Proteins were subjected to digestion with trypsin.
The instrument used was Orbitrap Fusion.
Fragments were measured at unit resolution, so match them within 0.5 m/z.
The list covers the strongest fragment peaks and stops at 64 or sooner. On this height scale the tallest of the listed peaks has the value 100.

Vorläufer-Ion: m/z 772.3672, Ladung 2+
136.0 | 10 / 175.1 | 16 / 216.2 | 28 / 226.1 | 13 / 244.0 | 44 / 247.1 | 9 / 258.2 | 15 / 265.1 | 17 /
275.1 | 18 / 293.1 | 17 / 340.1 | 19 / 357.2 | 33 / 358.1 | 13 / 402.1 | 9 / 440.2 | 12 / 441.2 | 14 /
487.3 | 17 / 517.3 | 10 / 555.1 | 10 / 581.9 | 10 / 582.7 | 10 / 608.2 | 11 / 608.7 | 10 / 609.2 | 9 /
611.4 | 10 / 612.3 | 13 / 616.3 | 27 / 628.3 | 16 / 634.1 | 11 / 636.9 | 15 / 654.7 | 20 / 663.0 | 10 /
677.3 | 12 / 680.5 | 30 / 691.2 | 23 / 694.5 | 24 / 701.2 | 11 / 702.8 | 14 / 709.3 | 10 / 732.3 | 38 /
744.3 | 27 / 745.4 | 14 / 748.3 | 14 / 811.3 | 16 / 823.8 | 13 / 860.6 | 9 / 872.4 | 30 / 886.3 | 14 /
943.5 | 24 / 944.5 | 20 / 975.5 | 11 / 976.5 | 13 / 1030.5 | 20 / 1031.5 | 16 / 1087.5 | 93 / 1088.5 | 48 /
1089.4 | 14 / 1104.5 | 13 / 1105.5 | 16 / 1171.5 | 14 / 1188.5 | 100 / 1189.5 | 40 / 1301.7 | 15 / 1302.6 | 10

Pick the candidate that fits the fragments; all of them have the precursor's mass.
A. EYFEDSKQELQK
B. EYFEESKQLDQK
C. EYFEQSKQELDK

A, sequence EYFEDSKQELQK. Matched b and y ions stand at 7 for A, 5 for B and 4 for C.

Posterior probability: 95%
Peak assignments: [(1087.5, "y9-NH3+"), (1088.5, "y9-NH3+ iso1"), (275.1, "y2+ or b2-H2O+"), (265.1, "a2+"), (293.1, "b2+"), (628.3, "y5-NH3+"), (258.2, "y2-NH3+"), (1104.5, "y9+"), (440.2, "b3+"), (975.5, "y8+"), (136.0, "imm(Y)"), (517.3, "y4+"), (860.6, "y7+")]